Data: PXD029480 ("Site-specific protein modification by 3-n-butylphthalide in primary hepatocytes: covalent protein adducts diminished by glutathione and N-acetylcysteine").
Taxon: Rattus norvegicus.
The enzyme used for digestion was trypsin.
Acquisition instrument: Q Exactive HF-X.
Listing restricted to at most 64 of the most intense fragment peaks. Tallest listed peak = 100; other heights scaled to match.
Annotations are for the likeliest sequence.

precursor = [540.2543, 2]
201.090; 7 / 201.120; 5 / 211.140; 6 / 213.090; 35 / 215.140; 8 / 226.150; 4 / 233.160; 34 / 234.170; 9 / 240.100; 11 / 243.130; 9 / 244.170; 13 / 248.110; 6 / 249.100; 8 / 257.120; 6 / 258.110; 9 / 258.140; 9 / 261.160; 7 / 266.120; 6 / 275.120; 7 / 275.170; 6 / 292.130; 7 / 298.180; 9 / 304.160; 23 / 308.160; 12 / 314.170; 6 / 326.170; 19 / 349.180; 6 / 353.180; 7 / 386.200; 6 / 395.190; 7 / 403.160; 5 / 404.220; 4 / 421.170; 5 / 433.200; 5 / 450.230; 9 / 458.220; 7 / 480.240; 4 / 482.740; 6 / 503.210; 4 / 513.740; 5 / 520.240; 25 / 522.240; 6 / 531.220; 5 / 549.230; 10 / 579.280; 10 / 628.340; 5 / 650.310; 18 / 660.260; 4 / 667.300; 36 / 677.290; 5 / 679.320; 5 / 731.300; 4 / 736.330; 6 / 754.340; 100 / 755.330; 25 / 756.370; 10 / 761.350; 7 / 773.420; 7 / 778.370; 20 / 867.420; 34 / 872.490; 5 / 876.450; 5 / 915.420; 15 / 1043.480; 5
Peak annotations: none made
Proposed peptide: not identified
Measured neutral mass: 1078.494 Da